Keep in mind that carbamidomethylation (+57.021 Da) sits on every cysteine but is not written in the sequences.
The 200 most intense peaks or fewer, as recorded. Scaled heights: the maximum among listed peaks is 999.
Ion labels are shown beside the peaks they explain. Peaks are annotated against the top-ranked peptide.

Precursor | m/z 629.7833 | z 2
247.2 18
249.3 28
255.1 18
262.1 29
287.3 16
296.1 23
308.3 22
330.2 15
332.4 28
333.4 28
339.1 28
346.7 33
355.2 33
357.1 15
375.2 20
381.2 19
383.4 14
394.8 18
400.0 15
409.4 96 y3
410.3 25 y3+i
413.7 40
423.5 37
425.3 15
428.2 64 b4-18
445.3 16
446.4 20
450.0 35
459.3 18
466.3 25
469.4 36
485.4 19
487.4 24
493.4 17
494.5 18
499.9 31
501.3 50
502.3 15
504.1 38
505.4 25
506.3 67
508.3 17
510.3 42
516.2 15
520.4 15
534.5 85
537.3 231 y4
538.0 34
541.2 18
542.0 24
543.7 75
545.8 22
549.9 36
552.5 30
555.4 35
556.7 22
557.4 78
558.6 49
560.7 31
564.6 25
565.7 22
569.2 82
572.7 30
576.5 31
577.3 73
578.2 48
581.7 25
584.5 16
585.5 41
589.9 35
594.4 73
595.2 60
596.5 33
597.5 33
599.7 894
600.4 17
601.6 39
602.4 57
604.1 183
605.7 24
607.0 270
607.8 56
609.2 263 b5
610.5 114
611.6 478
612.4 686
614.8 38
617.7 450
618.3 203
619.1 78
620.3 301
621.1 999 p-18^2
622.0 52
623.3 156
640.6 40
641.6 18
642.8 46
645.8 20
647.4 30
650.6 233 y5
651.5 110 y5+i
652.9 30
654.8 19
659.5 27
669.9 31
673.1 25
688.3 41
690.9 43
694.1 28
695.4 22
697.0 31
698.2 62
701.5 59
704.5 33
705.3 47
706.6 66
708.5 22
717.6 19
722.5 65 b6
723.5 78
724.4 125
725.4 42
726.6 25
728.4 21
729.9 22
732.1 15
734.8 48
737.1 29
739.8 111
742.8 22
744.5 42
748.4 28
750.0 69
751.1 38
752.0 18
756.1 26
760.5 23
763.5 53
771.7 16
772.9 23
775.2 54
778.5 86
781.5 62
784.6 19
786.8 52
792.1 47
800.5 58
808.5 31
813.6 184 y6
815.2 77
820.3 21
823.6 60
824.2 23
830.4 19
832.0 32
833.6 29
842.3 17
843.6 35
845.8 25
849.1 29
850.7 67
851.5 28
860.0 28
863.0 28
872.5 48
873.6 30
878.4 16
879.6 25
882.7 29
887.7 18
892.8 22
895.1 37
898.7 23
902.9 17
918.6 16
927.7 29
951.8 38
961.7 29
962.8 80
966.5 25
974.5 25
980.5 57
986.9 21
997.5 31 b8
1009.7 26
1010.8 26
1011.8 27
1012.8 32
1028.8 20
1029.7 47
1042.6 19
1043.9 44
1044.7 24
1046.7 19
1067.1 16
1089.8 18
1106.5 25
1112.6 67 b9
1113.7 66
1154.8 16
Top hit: DDTNYLQFDK
Confidence in the match: near certain
Elemental formula: C55H79N13O21; Monoisotopic mass: 1257.5513 Da; Error: +0.6 ppm; Intensity explained: 19%; Organism: Selaginella moellendorffii; Observed mass: 1257.552 Da; Stretches of unproven order: D1-N4

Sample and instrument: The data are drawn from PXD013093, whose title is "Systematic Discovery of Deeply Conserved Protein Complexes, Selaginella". The sample derives from Selaginella moellendorffii. Recorded for this sample: run type: fraction series; material: green tissue; extract: native protein extract, size exclusion chromatography; fraction: SEC fraction 33. For digestion, trypsin was used. For these measurements the instrument was Orbitrap Fusion Lumos. Low-resolution MS/MS; allow 0.5 m/z on fragment masses.